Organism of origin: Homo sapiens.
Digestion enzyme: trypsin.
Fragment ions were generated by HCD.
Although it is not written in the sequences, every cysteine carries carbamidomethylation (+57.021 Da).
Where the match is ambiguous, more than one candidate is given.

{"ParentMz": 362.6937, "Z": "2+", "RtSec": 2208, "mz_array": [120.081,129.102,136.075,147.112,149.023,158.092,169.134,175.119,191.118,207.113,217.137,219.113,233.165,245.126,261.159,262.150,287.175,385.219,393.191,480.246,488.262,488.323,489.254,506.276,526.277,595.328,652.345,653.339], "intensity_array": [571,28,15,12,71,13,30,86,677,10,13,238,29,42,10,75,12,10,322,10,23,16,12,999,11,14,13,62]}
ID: AFLMSR (99%)
PTMs: none
Calculated monoisotopic mass: 723.3738 Da
Precursor mass error: -1.3 ppm
Measured neutral mass: 723.373 Da
Order not shown by the fragments: none
Fragment matches: immonium F (120.081) | y1-17 (158.092) | y1 (175.119) | a2 (191.118) | b2 (219.113) | int. FL-28 (233.165) | y2-17 (245.126) | int. FL (261.159) | y2 (262.150) | y3 (393.191) | y4-18 (488.262) | y4-17 (489.254) | y4 (506.276) | y5 (653.339)